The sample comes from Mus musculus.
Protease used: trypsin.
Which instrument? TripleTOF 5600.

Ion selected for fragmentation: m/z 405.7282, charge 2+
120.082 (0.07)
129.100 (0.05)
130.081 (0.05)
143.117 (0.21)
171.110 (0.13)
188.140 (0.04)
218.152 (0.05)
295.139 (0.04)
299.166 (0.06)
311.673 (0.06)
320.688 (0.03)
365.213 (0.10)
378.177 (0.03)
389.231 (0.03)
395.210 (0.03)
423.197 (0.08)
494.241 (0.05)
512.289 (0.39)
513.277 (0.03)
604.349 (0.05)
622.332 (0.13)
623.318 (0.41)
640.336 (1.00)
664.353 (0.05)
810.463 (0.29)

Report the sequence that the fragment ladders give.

At charge 2+, a precursor m/z of 405.7282 gives a neutral mass of 809.442 Da.

Stepping through the y ions from the C-terminus, beginning from water plus a proton (19.018):
y2 218.152: +199.134 = tentatively A + K, order unknown
y3 365.213: +147.061 = F
y4 512.289: +147.076 = F
y5 640.336: +128.047 = Q
Gap from the last y ion to MH+: 170.11 = tentatively A + V, or G + L/I, order unknown

b ladder, read from the N-terminal end, beginning with a proton (1.007):
b2 171.110: +170.103 = tentatively A + V, or G + L/I, order unknown
b3 299.166: +128.056 = Q
b ion 664.353: +365.187 = a stretch of undetermined residues
From the last b ion up to MH+ less water: 128.09 = K

Given the precursor mass, the b ion at 664.353 and the y ion at 218.152 break bonds that are 71.05 apart: A

Sequence with mass gaps: [170.103]QFFAK.

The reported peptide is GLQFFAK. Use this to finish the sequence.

Gap 170.103 -> GL (170.106)
Peptide mass: 809.444 Da (calculated).

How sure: confident
Assignments: imm F 120.082; y1-H2O 129.100; a2 143.117; b2 171.110; y2 218.152; internal FF 295.139; b3 299.166; y3 365.213; internal QFF 423.197; y4 512.289; y5-NH3 623.318; y5 640.336; b6 664.353